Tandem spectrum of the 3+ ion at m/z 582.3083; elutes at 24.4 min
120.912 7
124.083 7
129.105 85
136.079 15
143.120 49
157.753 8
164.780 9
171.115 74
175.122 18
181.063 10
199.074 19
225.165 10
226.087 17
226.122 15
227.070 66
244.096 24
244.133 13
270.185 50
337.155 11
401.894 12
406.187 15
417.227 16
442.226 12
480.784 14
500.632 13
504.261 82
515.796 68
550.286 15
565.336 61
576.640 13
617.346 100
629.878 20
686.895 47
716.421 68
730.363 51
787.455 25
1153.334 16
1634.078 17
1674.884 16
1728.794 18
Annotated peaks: [(175.122, "y1 +R"), (417.227, "y3 +QN"), (504.261, "y4 +S"), (617.346, "y5 +L"), (716.421, "y6 +V"), (787.455, "y7 +A"), (576.640, "prec-NH3^3+"), (270.185, "VAV internal")]
Suggested sequence: SREDQDKVAVLSQNR
Confidence: 90%
Elemental formula: C70H121N25O27; Calculated mass: 1743.8864 Da; Precursor mass error: +9.6 ppm; Backbone bonds with an ion: 6 of 14; Protein's organism: Homo sapiens; Precursor neutral mass: 1743.903 Da; Order taken from the database: S1-V8, Q13-N14

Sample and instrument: The sample under study is from Homo sapiens. Fragmentation type: HCD.